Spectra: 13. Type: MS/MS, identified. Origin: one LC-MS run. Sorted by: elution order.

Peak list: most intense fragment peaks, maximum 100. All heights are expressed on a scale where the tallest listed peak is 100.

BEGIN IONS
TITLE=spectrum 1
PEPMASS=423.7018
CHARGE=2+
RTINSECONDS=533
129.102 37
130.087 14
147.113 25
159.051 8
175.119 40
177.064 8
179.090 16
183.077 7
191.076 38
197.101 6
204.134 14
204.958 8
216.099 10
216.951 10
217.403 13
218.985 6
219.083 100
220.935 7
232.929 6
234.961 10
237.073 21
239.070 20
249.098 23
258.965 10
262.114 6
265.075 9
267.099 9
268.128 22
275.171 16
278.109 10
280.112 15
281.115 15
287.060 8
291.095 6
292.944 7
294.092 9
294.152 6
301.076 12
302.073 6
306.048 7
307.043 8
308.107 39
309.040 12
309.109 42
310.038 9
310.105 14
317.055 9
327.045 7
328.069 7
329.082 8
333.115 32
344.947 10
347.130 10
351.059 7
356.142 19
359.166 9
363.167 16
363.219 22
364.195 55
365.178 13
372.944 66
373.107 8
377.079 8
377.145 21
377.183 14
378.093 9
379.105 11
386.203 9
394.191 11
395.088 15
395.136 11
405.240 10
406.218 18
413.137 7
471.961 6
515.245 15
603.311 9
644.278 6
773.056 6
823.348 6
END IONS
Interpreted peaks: 129.102 [y1-H2O] | 147.113 [y1] | 275.171 [y3] | 515.245 [y5-NH3] | 130.087 [y1-NH3] | 204.134 [y2] | 216.099 [a2] | 386.203 [y4-H2O] | 603.311 [y6]
Best candidate: NEAQEAGK (confidence 0.90)
Elemental formula: C33H55N11O15
Calculated monoisotopic mass: 845.3879 Da
Source protein: 2,3-bisphosphoglycerate-dependent phosphoglycerate mutase (gpmA, B4EST0)
Precursor neutral mass: 845.389 Da
Residues the ladder does not order: N1-E2, A3-E5

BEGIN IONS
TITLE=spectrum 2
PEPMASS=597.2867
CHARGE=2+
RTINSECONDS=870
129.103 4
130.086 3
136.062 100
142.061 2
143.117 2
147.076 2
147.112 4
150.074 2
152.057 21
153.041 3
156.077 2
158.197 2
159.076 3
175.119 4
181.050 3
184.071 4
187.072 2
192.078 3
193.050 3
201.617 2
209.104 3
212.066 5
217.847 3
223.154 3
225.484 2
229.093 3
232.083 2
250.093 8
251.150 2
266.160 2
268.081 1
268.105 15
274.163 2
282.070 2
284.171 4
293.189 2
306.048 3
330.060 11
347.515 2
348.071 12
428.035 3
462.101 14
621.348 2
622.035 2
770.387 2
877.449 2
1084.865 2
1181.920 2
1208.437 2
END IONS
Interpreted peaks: 212.066 [b2-NH3] | 284.171 [y2] | 147.112 [y1] | 129.103 [y1-H2O] | 130.086 [y1-NH3] | 229.093 [b2] | 266.160 [y2-H2O] | 621.348 [y5]
Best candidate: NNSEQLSHHK (confidence 0.90)
Elemental formula: C48H76N18O18
Calculated monoisotopic mass: 1192.5585 Da
Source protein: Methylglyoxal synthase (mgsA, B4EVE1)
Precursor neutral mass: 1192.559 Da
Residues the ladder does not order: S3-Q5, L6-H8

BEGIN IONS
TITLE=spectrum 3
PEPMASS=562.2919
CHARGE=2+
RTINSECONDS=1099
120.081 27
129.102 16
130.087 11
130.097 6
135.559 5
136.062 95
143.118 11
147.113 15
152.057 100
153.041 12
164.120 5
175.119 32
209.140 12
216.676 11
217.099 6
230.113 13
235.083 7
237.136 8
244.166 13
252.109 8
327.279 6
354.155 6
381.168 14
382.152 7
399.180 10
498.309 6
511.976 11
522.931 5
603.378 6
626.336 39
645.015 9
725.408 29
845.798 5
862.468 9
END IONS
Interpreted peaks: 626.336 [y5] | 175.119 [y1] | 725.408 [y6] | 120.081 [immonium F] | 381.168 [b3-H2O] | 399.180 [b3] | 862.468 [y7] | 382.152 [b3-NH3]
Best candidate: FNHVSNHIR (confidence 0.99)
Elemental formula: C49H74N18O13
Calculated monoisotopic mass: 1122.5683 Da
Source protein: Lipid A export ATP-binding/permease protein (msbA, B4ET30)
Precursor neutral mass: 1122.569 Da
Residues the ladder does not order: F1-N2, S5-I8

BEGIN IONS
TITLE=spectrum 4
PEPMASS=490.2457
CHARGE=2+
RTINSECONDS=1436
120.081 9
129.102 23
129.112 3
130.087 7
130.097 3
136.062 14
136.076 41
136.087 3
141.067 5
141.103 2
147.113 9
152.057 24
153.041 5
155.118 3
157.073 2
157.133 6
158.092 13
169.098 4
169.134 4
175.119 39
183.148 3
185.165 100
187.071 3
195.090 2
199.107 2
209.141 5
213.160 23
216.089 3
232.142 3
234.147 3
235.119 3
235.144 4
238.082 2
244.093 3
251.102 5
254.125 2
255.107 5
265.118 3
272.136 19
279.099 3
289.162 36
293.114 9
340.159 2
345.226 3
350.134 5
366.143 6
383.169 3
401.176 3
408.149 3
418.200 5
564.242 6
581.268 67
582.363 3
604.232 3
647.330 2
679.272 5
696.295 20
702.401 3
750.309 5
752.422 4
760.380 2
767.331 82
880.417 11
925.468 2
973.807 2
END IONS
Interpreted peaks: 185.165 [a2] | 767.331 [y6] | 581.268 [y4] | 136.076 [immonium Y] | 175.119 [y1] | 289.162 [y2] | 213.160 [b2] | 696.295 [y5] | 272.136 [y2-NH3] | 158.092 [y1-NH3] | 880.417 [y7] | 293.114 [internal YE] | 564.242 [y4-NH3] | 251.102 [internal DY-CO] | 350.134 [internal ADY] | 679.272 [y5-NH3] | 750.309 [y6-NH3] | 418.200 [y3] | 187.071 [internal AD] | 265.118 [internal YE-CO] | 279.099 [internal DY] | 401.176 [y3-NH3] | 244.093 [internal EN] | 129.112 [immonium R]
Best candidate: VIADYENR (confidence 0.99)
Elemental formula: C42H66N12O15
Calculated monoisotopic mass: 978.4771 Da
Source protein: Glycine--tRNA ligase beta subunit (glyS, B4EZ95)
Precursor neutral mass: 978.477 Da
Residues the ladder does not order: none

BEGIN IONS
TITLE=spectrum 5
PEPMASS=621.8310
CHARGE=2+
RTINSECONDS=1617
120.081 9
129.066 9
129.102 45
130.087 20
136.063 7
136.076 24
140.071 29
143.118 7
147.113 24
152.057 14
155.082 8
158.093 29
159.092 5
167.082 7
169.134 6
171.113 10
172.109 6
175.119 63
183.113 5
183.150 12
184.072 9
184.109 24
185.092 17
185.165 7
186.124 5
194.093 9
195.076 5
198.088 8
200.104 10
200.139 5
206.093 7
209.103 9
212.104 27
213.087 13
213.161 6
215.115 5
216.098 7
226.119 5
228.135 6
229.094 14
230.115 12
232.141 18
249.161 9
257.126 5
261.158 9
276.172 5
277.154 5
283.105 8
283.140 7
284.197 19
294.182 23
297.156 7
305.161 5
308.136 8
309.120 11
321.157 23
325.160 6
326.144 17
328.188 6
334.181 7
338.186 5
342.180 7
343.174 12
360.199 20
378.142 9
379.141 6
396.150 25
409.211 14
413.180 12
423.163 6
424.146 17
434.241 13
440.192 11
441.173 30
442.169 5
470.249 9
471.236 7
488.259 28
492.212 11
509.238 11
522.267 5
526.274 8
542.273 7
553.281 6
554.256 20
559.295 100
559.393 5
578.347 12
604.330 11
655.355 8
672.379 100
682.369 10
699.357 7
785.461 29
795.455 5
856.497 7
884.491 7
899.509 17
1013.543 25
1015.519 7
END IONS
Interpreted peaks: 559.295 [y5] | 672.379 [y6] | 175.119 [y1] | 441.173 [b4-NH3] | 158.093 [y1-NH3] | 785.461 [y7] | 488.259 [y4] | 212.104 [b2-H2O] | 1013.543 [y9] | 554.256 [b5-NH3] | 360.199 [y3] | 232.141 [y2] | 326.144 [b3-H2O] | 899.509 [y8] | 229.094 [internal NN] | 213.087 [b2-NH3] | 343.174 [y3-NH3] | 230.115 [b2] | 440.192 [b4-H2O] | 200.104 [internal AQ] | 470.249 [y4-H2O] | 655.355 [y6-NH3] | 198.088 [internal TN-H2O] | 471.236 [y4-NH3] | 342.180 [internal NNL] | 216.098 [internal TN] | 542.273 [y5-NH3] | 172.109 [internal AQ-CO] | 228.135 [internal NL] | 257.126 [internal QQ] | 215.115 [y2-NH3] | 200.139 [internal NL-CO]
Best candidate: QTNNLLAQQGR (confidence 0.99)
Elemental formula: C50H87N19O18
Calculated monoisotopic mass: 1241.6476 Da
Source protein: Uracil-DNA glycosylase (ung, B4F058)
Precursor neutral mass: 1241.647 Da
Residues the ladder does not order: Q1-T2

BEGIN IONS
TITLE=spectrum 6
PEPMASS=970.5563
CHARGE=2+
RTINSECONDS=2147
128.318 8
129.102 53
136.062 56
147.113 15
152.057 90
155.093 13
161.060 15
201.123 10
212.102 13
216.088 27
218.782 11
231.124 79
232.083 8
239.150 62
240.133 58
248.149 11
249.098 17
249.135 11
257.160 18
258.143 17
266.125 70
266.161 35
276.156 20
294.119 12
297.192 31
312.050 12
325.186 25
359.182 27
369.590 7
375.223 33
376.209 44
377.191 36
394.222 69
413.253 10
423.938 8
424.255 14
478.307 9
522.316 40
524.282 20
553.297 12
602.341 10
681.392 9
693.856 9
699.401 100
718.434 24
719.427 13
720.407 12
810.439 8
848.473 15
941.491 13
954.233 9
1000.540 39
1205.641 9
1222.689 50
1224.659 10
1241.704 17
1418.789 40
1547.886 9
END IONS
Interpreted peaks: 699.401 [y7] | 266.125 [internal HQ] | 394.222 [b3] | 129.102 [y1-H2O] | 1222.689 [y12] | 376.209 [b3-H2O] | 522.316 [b4] | 1418.789 [y14] | 377.191 [b3-NH3] | 266.161 [b2] | 375.223 [y3] | 325.186 [internal PGGI] | 718.434 [b6] | 276.156 [y2] | 524.282 [internal PALNQ] | 257.160 [internal QK] | 258.143 [y2-H2O] | 1241.704 [b11] | 147.113 [y1] | 424.255 [internal PGGIV] | 212.102 [internal PGG] | 941.491 [y9] | 553.297 [internal PGGIVE] | 248.149 [b2-H2O] | 249.135 [b2-NH3] | 602.341 [y6] | 1547.886 [b15-H2O] | 1205.641 [y12-NH3] | 681.392 [y7-H2O] | 810.439 [y8-NH3]
Best candidate: KHQKPVPALNQPGGIVEK (confidence 0.99)
Elemental formula: C87H146N26O24
Calculated monoisotopic mass: 1939.1003 Da
Source protein: Large ribosomal subunit protein uL24 (rplX, B4F1J5)
Precursor neutral mass: 1939.098 Da
Residues the ladder does not order: K1-H2, P5-V6, P7-L9, N10-Q11, G13-I15

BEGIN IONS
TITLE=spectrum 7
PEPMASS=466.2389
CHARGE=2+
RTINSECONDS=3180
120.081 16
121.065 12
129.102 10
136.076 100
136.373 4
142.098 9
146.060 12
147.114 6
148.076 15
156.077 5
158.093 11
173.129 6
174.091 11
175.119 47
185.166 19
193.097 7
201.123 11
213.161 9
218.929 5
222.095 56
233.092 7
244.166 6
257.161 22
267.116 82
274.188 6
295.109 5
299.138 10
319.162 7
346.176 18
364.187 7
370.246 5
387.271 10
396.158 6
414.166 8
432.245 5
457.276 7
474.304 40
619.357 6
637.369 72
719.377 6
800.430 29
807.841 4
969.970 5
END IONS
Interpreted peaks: 136.076 [immonium Y] | 267.116 [a2] | 637.369 [y5] | 175.119 [y1] | 474.304 [y4] | 800.430 [y6] | 257.161 [y2-NH3] | 185.166 [internal LV-CO] | 346.176 [internal YSL-H2O] | 201.123 [internal SL] | 158.093 [y1-NH3] | 387.271 [y3] | 213.161 [internal LV] | 414.166 [internal YYS] | 364.187 [internal YSL] | 457.276 [y4-NH3] | 619.357 [y5-H2O] | 274.188 [y2] | 396.158 [internal YYS-H2O] | 173.129 [internal SL-CO] | 370.246 [y3-NH3] | 295.109 [b2]
Best candidate: MYYSLVR (confidence 0.99)
Elemental formula: C43H66N10O11S
Calculated monoisotopic mass: 930.4633 Da
Source protein: Dihydroorotate dehydrogenase (quinone) (pyrD, B4EVC3)
Precursor neutral mass: 930.463 Da
Residues the ladder does not order: none

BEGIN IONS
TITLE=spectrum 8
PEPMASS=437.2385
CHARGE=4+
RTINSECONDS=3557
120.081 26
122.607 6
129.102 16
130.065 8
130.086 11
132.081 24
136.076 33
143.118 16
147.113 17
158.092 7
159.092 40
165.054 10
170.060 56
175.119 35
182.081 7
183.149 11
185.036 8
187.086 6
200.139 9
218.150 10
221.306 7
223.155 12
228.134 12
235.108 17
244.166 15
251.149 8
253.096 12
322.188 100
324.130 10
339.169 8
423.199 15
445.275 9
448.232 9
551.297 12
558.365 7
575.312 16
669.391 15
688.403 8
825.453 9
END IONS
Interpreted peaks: 175.119 [y1] | 575.312 [y5] | 423.199 [b4] | 253.096 [b2] | 324.130 [b3] | 825.453 [y7] | 688.403 [y6] | 158.092 [y1-NH3]
Best candidate: HDAVLASGGLHIIGTER (confidence 0.90)
Elemental formula: C75H124N24O24
Calculated monoisotopic mass: 1744.9220 Da
Source protein: Protein translocase subunit SecA (secA, B4F102)
Precursor neutral mass: 1744.925 Da
Residues the ladder does not order: H1-D2, L5-L10, I13-E16

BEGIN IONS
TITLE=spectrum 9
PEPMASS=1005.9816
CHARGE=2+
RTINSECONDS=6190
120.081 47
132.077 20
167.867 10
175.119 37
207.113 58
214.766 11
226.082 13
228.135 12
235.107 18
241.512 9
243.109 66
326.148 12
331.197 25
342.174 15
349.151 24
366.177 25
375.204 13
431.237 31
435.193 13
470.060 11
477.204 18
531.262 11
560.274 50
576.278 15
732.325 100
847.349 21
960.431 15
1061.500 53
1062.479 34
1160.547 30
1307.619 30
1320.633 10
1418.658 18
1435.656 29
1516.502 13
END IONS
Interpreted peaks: 732.325 [y7] | 243.109 [internal NQ] | 207.113 [a2] | 1061.500 [y10] | 560.274 [y5] | 120.081 [immonium F] | 175.119 [y1] | 431.237 [y4] | 1160.547 [y11] | 1307.619 [y12] | 1435.656 [y13] | 349.151 [b3] | 847.349 [y8] | 235.107 [b2] | 477.204 [b4] | 1418.658 [y13-NH3] | 960.431 [y9] | 576.278 [b5] | 342.174 [internal NQV] | 375.204 [internal VQF] | 228.135 [internal QV]
Best candidate: SFNQVQFVTIDGDEAGQR (confidence 0.99)
Elemental formula: C86H131N25O31
Calculated monoisotopic mass: 2009.9443 Da
Source protein: Pseudouridine synthase (rluC, B4ETC1)
Precursor neutral mass: 2009.949 Da
Residues the ladder does not order: S1-F2, G12-D13, A15-Q17

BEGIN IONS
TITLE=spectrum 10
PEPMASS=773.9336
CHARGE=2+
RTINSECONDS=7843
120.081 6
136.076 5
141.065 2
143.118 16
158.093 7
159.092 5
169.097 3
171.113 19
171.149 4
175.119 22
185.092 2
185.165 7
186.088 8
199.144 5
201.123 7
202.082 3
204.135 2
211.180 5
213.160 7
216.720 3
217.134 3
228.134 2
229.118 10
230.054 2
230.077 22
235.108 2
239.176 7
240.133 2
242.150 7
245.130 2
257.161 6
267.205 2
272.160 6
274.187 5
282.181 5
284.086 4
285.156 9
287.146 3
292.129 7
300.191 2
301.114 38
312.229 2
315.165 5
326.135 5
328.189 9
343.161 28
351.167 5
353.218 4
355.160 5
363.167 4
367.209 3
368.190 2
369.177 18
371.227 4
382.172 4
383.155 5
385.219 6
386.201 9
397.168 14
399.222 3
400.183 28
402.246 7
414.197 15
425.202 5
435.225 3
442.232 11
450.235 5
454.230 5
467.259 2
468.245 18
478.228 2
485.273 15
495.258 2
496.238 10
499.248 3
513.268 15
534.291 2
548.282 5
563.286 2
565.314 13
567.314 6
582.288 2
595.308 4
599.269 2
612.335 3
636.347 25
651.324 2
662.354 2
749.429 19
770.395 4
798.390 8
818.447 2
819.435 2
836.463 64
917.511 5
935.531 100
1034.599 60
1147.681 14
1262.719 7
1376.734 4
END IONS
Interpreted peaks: 935.531 [y8] | 836.463 [y7] | 1034.599 [y9] | 301.114 [internal AND] | 400.183 [b4] | 343.161 [internal NDL] | 636.347 [y5] | 175.119 [y1] | 230.077 [internal ND] | 171.113 [b2] | 749.429 [y6] | 143.118 [a2] | 485.273 [a5] | 414.197 [internal ANDL] | 513.268 [b5] | 1147.681 [y10] | 565.314 [y4] | 442.232 [internal NDLV] | 229.118 [internal DL] | 496.238 [b5-NH3] | 328.189 [internal DLV] | 285.156 [b3] | 186.088 [internal AN] | 213.160 [internal LV] | 1262.719 [y11] | 158.093 [y1-NH3] | 402.246 [y3] | 292.129 [internal YQ] | 201.123 [internal SL] | 185.165 [internal LV-CO] | 257.161 [a3] | 272.160 [internal SLA] | 385.219 [y3-NH3] | 383.155 [b4-NH3] | 136.076 [immonium Y] | 548.282 [y4-NH3] | 282.181 [internal VSL-H2O] | 274.187 [y2] | 199.144 [internal VV] | 371.227 [internal VSLA] | 363.167 [internal AYQ] | 595.308 [b6-NH3] | 382.172 [b4-H2O] | 171.149 [internal VV-CO] | 612.335 [b6] | 202.082 [internal ND-CO] | 435.225 [internal SLAY] | 819.435 [y7-NH3] | 228.134 [internal QV] | 495.258 [b5-H2O] | 300.191 [internal VSL] | 312.229 [internal LVV] | 235.108 [internal AY] | 818.447 [y7-H2O]
Best candidate: VANDLVVSLAYQVR (confidence 0.99)
Elemental formula: C69H115N19O21
Calculated monoisotopic mass: 1545.8515 Da
Source protein: Peptidyl-prolyl cis-trans isomerase (slyD, B4EYW7)
Precursor neutral mass: 1545.853 Da
Residues the ladder does not order: V1-A2
Likely co-fragmented peptide: FRPSYFPFTEPSAEVDVM(ox)GK/3 at m/z 774.04, with 204.135 [y2] | 351.167 [y3] | 450.235 [y4] | 651.324 [b5] | 798.390 [b6]

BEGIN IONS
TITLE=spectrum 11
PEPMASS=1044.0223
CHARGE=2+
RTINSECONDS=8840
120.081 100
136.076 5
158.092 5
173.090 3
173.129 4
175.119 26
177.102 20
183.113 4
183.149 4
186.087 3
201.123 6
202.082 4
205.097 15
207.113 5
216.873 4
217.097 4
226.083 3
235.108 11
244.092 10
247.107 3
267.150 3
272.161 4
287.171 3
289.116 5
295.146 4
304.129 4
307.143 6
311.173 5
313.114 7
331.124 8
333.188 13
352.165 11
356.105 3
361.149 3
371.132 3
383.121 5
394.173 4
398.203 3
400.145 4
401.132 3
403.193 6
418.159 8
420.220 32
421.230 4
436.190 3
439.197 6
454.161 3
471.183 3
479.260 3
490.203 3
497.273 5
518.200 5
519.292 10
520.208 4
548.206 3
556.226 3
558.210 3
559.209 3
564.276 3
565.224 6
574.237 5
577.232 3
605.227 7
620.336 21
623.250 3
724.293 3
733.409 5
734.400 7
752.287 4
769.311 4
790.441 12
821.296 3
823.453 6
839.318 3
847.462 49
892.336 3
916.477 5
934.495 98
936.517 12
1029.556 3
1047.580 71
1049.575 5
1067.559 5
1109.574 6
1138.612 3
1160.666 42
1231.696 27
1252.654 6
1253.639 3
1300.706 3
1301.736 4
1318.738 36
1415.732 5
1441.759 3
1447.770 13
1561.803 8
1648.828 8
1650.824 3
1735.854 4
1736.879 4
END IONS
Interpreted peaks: 120.081 [immonium F] | 934.495 [y10] | 1047.580 [y11] | 847.462 [y9] | 1160.666 [y12] | 1318.738 [y14] | 420.220 [y4] | 1231.696 [y13] | 175.119 [y1] | 620.336 [y6] | 177.102 [a2] | 205.097 [b2] | 333.188 [y3] | 1447.770 [y15] | 790.441 [y8] | 235.108 [internal FS] | 352.165 [b3] | 519.292 [y5] | 244.092 [internal NE] | 331.124 [internal SNE] | 418.159 [internal SSNE] | 1561.803 [y16] | 313.114 [internal SNE-H2O] | 201.123 [internal LS] | 403.193 [y4-NH3] | 439.197 [b4] | 289.116 [internal SSN] | 207.113 [internal FS-CO] | 916.477 [y10-H2O] | 158.092 [y1-NH3] | 183.113 [internal LS-H2O] | 752.287 [b7-NH3] | 272.161 [internal SAL] | 217.097 [internal FS-H2O] | 202.082 [internal SN] | 769.311 [b7] | 295.146 [internal FF] | 173.129 [internal LS-CO] | 839.318 [b8-NH3] | 226.083 [internal NE-H2O] | 267.150 [internal FF-CO] | 623.250 [b6-NH3]
Best candidate: GFFSSNESALLSGGLTVSGTR (confidence 0.99)
Elemental formula: C90H143N25O32
Calculated monoisotopic mass: 2086.0331 Da
Source protein: Outer membrane protein assembly factor BamB (bamB, B4EZT0)
Precursor neutral mass: 2086.030 Da
Residues the ladder does not order: G1-F2, G14-L15, G19-T20

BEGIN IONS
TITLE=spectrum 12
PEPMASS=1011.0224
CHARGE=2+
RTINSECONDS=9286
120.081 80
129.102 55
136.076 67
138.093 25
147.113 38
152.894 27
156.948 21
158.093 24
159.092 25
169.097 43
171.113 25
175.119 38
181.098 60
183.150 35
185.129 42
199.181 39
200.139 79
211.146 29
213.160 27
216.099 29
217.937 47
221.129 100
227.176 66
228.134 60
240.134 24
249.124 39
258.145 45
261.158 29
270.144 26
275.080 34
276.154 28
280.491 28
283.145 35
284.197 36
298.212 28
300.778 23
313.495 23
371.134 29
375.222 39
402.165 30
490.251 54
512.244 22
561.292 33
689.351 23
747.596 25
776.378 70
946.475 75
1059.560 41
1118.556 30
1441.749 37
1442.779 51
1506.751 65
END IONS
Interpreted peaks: 221.129 [a2] | 120.081 [immonium F] | 946.475 [y9] | 776.378 [y7] | 129.102 [y1-H2O] | 490.251 [y4] | 258.145 [y2-H2O] | 1059.560 [y10] | 249.124 [b2] | 375.222 [y3] | 147.113 [y1] | 284.197 [internal GLL] | 561.292 [y5] | 298.212 [internal LIA] | 276.154 [y2] | 689.351 [y6]
Best candidate: TFNC(cam)GVGLLIAVSQADVEK (confidence 0.99)
Elemental formula: C88H145N23O29S
Calculated monoisotopic mass: 2020.0299 Da
Source protein: Phosphoribosylformylglycinamidine cyclo-ligase (purM, B4EY89)
Precursor neutral mass: 2020.030 Da
Residues the ladder does not order: T1-F2, N3-L9, A11-V12

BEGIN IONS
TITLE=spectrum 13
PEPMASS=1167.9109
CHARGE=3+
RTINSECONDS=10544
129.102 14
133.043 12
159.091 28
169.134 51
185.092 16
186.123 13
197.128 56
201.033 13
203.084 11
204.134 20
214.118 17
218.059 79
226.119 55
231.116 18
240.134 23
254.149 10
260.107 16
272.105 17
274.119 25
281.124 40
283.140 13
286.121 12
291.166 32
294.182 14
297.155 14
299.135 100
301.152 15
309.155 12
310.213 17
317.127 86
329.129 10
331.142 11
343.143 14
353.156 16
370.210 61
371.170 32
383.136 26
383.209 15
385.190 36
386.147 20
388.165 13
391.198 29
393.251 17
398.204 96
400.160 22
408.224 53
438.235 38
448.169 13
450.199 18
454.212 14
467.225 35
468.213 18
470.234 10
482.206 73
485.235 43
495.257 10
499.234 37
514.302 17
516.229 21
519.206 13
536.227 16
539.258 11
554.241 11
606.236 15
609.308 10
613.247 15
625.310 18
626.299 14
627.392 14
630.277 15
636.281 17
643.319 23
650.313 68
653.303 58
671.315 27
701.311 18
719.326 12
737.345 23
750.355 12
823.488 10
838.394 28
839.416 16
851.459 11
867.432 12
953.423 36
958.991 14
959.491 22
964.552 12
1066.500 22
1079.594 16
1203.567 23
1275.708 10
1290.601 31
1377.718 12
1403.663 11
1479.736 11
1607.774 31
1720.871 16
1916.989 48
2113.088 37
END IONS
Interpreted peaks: 299.135 [internal PSN] | 398.204 [internal PSNV] | 317.127 [b3] | 218.059 [b2] | 650.313 [y6] | 1916.989 [y18] | 485.235 [internal PSNVS] | 281.124 [internal PSN-H2O] | 438.235 [y4] | 2113.088 [y20] | 953.423 [y9] | 467.225 [internal HLDT] | 371.170 [internal SWP] | 291.166 [y3] | 1290.601 [y12] | 1607.774 [y15] | 159.091 [immonium W] | 838.394 [y8] | 671.315 [internal PSNVSW] | 737.345 [y7] | 1203.567 [b12] | 959.491 [y18++ M+1] | 1066.500 [y10] | 204.134 [y2] | 468.213 [y9-H2O++] | 701.311 [b7-H2O] | 310.213 [internal PVI] | 514.302 [internal PVIGF] | 393.251 [internal PVPV] | 536.227 [y5-NH3] | 1720.871 [y16] | 606.236 [b6] | 301.152 [internal SNV] | 383.209 [internal WPV] | 294.182 [internal PVP] | 129.102 [y1-H2O] | 958.991 [y18++] | 519.206 [b5] | 186.123 [y2-H2O] | 448.169 [b4] | 283.140 [internal SNV-H2O] | 719.326 [b7] | 133.043 [immonium C(cam)] | 1403.663 [y13]
Best candidate: GC(cam)VMASLPSNVSWPVPVIGFISHLDTSPDFSGK (confidence 0.99)
Elemental formula: C158H241N39O47S2
Calculated monoisotopic mass: 3500.7108 Da
Source protein: Peptidase T (pepT, B4EVF6)
Precursor neutral mass: 3500.711 Da
Residues the ladder does not order: G1-C2, P8-S12, P14-V15, P16-V17, G19-F20, S22-H23, P28-D29, G32-K33

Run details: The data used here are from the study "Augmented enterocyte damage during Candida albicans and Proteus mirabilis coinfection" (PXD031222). Species in the dataset: Candida albicans and Proteus mirabilis HI4320. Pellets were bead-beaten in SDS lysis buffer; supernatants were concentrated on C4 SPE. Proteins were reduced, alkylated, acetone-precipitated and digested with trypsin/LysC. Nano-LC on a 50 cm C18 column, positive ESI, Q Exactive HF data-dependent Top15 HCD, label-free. Sample details: strain: HI4320; medium: KBM cell culture medium; treatment: none (unconditioned medium); time: 5 h. Enzyme: trypsin. Recorded on Q Exactive HF.